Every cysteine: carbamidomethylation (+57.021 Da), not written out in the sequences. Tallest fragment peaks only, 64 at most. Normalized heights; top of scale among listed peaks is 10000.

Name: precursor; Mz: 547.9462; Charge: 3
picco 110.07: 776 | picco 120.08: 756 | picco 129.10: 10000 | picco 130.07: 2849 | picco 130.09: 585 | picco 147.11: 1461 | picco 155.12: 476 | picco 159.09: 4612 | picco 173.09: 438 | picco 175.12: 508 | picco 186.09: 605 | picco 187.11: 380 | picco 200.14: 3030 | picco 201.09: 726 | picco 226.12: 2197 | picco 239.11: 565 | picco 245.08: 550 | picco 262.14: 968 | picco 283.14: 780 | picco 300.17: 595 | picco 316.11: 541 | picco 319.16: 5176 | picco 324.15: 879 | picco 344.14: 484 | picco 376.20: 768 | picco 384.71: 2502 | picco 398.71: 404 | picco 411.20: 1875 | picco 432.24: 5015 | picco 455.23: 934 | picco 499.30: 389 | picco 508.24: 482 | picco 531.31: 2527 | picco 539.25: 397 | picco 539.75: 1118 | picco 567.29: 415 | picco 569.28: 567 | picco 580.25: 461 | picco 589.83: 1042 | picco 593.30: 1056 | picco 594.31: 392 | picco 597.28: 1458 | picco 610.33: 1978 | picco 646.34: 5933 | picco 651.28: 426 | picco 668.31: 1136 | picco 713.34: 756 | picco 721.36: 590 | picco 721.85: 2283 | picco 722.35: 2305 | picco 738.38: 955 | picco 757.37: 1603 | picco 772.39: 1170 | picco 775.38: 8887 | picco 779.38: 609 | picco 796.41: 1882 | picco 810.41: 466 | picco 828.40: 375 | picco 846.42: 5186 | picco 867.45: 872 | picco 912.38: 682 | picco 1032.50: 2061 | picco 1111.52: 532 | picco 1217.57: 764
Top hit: AKPQGQWAEDVLGN(+0.98)K
Estimated confidence: 0.99
Modifications: deamidation on N14; Calculated mass: 1640.8158 Da; Precursor error: +0.6 ppm; Cleavages seen: 11 of 14; Protein: MHC class I polypeptide-related sequence A (MICA, Q29983); Organism: Homo sapiens; Order not fixed by the main ion series: A1-K2, P3-Q4, G5-Q6
Ions assigned:
129.10,y1-H2O
130.09,y1-NH3
147.11,y1
159.09,imm(W)
173.09,AE-CO internal
186.09,QG internal
200.14,b2
201.09,AE internal
226.12,PQ internal
245.08,ED internal
262.14,y2
283.14,PQG internal
316.11,AED internal
319.16,y3
344.14,EDV internal
398.71,b7++
411.20,PQGQ internal
432.24,y4
508.24,y9-NH3++
531.31,y5
593.30,b6-NH3
597.28,b11-NH3++
610.33,b6
646.34,y6
668.31,PQGQWA internal
713.34,y13-NH3++
721.85,y13++
722.35,y13++ 13C
757.37,y7-H2O
775.38,y7
779.38,b7-NH3
796.41,b7
828.40,y8-H2O
846.42,y8
867.45,b8
1032.50,y9
1111.52,b10
1217.57,y11

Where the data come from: The sample is from Homo sapiens. The sample was digested using trypsin. The method of fragmentation was HCD.